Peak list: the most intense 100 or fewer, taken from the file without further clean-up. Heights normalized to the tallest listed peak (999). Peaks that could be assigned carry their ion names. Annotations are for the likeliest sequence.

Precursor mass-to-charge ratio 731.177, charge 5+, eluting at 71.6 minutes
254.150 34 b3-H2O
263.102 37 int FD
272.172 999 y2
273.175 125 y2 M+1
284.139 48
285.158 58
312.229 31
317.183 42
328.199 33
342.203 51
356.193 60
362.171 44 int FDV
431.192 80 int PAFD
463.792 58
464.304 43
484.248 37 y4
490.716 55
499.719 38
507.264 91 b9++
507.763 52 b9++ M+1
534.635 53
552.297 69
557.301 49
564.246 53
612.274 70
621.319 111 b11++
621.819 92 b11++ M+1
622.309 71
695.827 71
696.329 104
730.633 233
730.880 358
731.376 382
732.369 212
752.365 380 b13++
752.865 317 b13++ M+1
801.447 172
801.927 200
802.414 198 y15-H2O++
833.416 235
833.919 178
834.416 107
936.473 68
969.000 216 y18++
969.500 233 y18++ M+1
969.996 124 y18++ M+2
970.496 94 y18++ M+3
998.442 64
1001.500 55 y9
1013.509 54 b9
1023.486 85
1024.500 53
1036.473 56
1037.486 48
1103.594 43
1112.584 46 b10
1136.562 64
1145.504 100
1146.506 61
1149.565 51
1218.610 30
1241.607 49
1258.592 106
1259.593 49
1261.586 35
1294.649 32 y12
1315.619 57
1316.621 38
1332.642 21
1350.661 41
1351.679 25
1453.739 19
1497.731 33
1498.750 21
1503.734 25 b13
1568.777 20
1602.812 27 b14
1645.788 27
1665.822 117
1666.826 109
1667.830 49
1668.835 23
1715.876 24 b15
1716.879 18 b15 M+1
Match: LSAPHLHQEVEFDVLPAFDVLGHVNTSSKPDPR - fairly high
Modified residues: none
Elemental formula: C164H251N45O50
Calculated mass: 3650.8481 Da
Explained intensity: 43%
Bond coverage: 10 of 32
Taxon: Mus musculus
Stretches of unproven order: L1-E9, F12-D13, P16-L21, G22-V24, N25-K29, P30-D31, P32-R33

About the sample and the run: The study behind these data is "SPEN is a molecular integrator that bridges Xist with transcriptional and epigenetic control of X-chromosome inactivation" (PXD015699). In terms of species, the sample is from Mus musculus. Digest: trypsin. Recorded with HCD fragmentation (instrument: Q Exactive HF-X).